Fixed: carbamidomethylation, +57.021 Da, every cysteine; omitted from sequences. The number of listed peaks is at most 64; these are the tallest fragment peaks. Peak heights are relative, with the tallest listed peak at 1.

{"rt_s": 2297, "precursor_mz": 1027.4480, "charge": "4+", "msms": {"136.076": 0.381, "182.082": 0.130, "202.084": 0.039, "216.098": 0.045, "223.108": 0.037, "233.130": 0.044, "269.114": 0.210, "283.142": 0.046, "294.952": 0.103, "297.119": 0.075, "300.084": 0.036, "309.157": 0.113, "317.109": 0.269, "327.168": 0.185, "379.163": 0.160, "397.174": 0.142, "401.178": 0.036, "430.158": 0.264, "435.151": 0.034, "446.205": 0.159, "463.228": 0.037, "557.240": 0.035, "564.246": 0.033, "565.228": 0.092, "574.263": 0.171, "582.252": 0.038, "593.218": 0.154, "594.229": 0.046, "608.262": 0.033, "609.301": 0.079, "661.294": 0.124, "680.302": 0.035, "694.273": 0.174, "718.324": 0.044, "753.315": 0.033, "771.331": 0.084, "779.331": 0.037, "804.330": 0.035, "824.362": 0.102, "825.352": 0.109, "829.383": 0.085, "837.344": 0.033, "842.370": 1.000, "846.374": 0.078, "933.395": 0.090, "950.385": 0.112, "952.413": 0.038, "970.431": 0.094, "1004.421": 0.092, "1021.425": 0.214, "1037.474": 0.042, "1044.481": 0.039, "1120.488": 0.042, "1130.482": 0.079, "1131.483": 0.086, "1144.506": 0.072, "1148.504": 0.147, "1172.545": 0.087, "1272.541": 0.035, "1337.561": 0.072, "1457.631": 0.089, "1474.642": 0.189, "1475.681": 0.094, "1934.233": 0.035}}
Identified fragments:
182.08 → y1
269.11 → y2
397.17 → y3
582.25 → y5
842.37 → y7
970.43 → y8
1144.51 → y10
1272.54 → y11
430.16 → b4
593.22 → b5
694.27 → b6
950.39 → b8
1021.43 → b9
1337.56 → b12
379.16 → y3-H2O
564.25 → y5-H2O
565.23 → y5-NH3
824.36 → y7-H2O
825.35 → y7-NH3
952.41 → y8-H2O
297.12 → b3-H2O
804.33 → b7-H2O
202.08 → int SN
216.10 → int QS
283.14 → int QPG
309.16 → int PTQ-H2O
317.11 → int SND
327.17 → int PTQ
401.18 → int GQQS
446.21 → int QPYG
574.26 → int PYGQQ
609.30 → int PTQPGQ
661.29 → int PYGQQS
136.08 → immonium Y
Assignment: (ac)-ASNDYTQQATQSYGAYPTQPGQGYSQQSSQPYGQQSY (confidence 90%)
Elemental formula: C176H248N48O67
Error: +3.8 ppm
Matched intensity: 72%
From protein: RNA-binding protein FUS (FUS, P35637)

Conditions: Source species: Homo sapiens. Fragment ions were generated by HCD.